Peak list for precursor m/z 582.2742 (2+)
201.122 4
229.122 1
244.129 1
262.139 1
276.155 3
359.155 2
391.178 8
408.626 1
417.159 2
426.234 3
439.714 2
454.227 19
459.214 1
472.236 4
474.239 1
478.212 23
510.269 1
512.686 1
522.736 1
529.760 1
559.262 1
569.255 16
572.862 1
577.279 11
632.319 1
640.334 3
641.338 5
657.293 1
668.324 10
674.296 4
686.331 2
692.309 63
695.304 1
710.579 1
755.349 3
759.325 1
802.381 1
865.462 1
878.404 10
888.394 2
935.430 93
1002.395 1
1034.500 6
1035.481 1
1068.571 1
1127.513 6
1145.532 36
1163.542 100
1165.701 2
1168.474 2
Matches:
1) EVGK[Carboxymethyl]DVSDEK, probability 0.75
Precursor neutral mass: 1162.534 Da
Fragment assignments:
m/z 201.122: a2
m/z 229.122: b2
m/z 244.129: int(GK[Carboxymethyl])
m/z 276.155: y2
m/z 359.155: int(GK[Carboxymethyl]D)
m/z 391.178: y3
m/z 417.159: int(DVSD)
m/z 439.714: y7 2+
m/z 454.227: b4-H2O
m/z 459.214: y8-H2O 2+
m/z 472.236: b4
m/z 478.212: y4
m/z 559.262: y5-H2O
m/z 569.255: b5-H2O
m/z 577.279: y5
m/z 668.324: b6-H2O
m/z 674.296: y6-H2O
m/z 686.331: b6
m/z 692.309: y6
m/z 755.349: b7-H2O
m/z 878.404: y7
m/z 888.394: b8
m/z 935.430: y8
m/z 1034.500: y9
m/z 1163.542: parent

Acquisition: Sampled organism(s): Mus musculus. Sample conditions: material: kidney. Proteins were cut into peptides with trypsin. What were the spectra measured on? timsTOF Pro. Note that fragments of known charge are reported as if singly charged.